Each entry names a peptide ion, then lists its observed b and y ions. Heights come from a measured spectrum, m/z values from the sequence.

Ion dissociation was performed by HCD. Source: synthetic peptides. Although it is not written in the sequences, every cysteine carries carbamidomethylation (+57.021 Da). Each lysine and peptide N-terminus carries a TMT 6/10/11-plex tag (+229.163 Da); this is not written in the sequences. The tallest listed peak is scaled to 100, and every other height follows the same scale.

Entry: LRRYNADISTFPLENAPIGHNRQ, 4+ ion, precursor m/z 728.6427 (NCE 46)
1135.560|2 <y10>
1006.518|5 <y9>
990.500|1 <y18++>
953.523|2 <b14++>
892.475|5 <y8>
889.002|1 <b13++>
832.460|4 <b12++>
821.438|28 <y7>
783.933|13 <b11++>
724.385|12 <y6>
710.399|17 <b10++>
659.875|10 <b9++>
616.359|5 <b8++>
611.301|34 <y5>
559.817|100 <b7++>
554.279|6 <y4>
502.304|8 <b6++>
499.355|2 <b2>
473.935|2 <b10+++>
466.785|4 <b5++>
417.220|11 <y3>
411.222|3 <y7++>
409.764|2 <b4++>
373.547|16 <b7+++>
362.696|2 <y6++>
343.254|3 <b1>
328.232|1 <b3++>
306.154|3 <y5++>
303.178|5 <y2>
277.643|4 <y4++>
147.076|5 <y1>

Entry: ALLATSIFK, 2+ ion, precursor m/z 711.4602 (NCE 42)
1121.713|2 <y8>
1046.645|2 <b8>
1008.629|5 <y7>
899.576|2 <b7>
895.545|10 <y6>
824.508|9 <y5>
786.492|10 <b6>
723.460|9 <y4>
699.460|10 <b5>
636.428|6 <y3>
598.413|19 <b4>
527.375|35 <b3>
523.344|27 <y2>
414.291|71 <b2>
376.276|36 <y1>
301.207|100 <b1>

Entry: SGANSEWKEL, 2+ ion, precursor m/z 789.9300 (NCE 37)
1262.658|18 <y9>
1205.636|5 <y8>
1134.599|16 <y7>
1020.556|18 <y6>
961.458|26 <b7>
804.482|66 <y4>
775.378|100 <b6>
724.383|76 <b9++>
659.861|70 <b8++>
559.304|47 <b4>
445.261|46 <b3>
374.224|38 <b2>
317.202|67 <b1>

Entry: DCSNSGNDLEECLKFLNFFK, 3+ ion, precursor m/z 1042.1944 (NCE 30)
1114.522|33 <b15++>
1079.426|67 <b8>
1044.608|33 <y6>
1023.579|67 <y12++>
837.994|33 <y9++>
784.456|33 <y4>
376.276|100 <y1>
345.197|67 <b1>

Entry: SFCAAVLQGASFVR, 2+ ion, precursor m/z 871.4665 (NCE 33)
1567.814|10 <b13>
1425.731|20 <y13>
1321.677|7 <b11>
1278.662|27 <y12>
1234.645|13 <b10>
1163.608|6 <b9>
1118.632|24 <y11>
1106.587|23 <b8>
1047.595|35 <y10>
978.528|39 <b7>
976.557|26 <y9>
877.489|56 <y8>
865.444|85 <b6>
766.376|63 <b5>
764.405|27 <y7>
695.338|34 <b4>
636.346|27 <y6>
624.301|40 <b3>
579.325|6 <y5>
508.288|8 <y4>
464.271|31 <b2>
421.256|9 <y3>
317.202|60 <b1>
274.187|7 <y2>
175.119|100 <y1>

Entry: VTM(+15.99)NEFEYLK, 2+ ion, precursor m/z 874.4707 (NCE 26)
1419.703|41 <y9>
1372.666|28 <b9>
1318.655|11 <y8>
1259.582|20 <b8>
1171.620|26 <y7>
1096.518|31 <b7>
1057.577|14 <y6>
967.476|14 <b6>
928.534|46 <y5>
781.466|26 <y4>
710.355|4 <y9++>
691.365|8 <b4>
652.423|58 <y3>
577.322|13 <b3>
489.360|41 <y2>
430.286|29 <b2>
376.276|94 <y1>
329.239|100 <b1>

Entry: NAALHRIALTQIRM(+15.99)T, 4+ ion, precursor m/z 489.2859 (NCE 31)
765.392|11 <y6>
736.430|2 <b5>
734.924|6 <y12++>
709.925|17 <b11++>
678.382|13 <y11++>
664.345|28 <y5>
645.896|30 <b10++>
612.359|5 <b14+++>
609.853|3 <y10++>
599.371|13 <b4>
595.372|90 <b9++>
563.348|10 <b13+++>
538.830|100 <b8++>
536.286|55 <y4>
503.311|12 <b7++>
490.285|36 <y12+++>
486.287|54 <b3>
473.619|8 <b11+++>
452.591|3 <y11+++>
446.769|19 <b6++>
430.933|28 <b10+++>
423.202|37 <y3>
415.250|49 <b2>
397.250|32 <b9+++>
383.200|4 <y6++>
368.719|3 <b5++>
359.556|74 <b8+++>
344.213|10 <b1>
335.877|17 <b7+++>
332.676|2 <y5++>
298.182|13 <b6+++>
268.647|3 <y4++>
267.101|2 <y2>
212.105|2 <y3++>
120.066|5 <y1>